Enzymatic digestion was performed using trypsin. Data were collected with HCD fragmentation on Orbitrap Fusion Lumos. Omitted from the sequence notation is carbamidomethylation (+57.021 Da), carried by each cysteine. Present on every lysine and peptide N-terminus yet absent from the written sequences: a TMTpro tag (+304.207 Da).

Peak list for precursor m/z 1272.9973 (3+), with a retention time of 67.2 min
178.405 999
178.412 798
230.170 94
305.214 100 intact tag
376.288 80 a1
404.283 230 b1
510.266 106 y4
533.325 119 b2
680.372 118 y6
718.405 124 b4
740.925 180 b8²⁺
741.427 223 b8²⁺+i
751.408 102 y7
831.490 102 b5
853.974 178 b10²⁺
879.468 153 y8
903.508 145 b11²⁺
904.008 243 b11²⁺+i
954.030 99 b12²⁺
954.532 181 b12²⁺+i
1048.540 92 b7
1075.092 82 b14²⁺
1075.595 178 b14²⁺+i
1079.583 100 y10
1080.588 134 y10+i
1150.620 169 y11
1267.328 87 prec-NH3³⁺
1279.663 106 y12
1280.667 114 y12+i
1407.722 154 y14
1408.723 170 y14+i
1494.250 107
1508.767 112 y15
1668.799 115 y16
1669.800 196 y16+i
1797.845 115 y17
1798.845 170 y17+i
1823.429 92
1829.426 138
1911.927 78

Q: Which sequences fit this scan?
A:
* VEGQLGCKPEVTIECTGAEASIQAGIYATR (confidence 99%)

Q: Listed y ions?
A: y4, y6, y7, y8, y10, y11, y12, y14, y15, y16 and y17.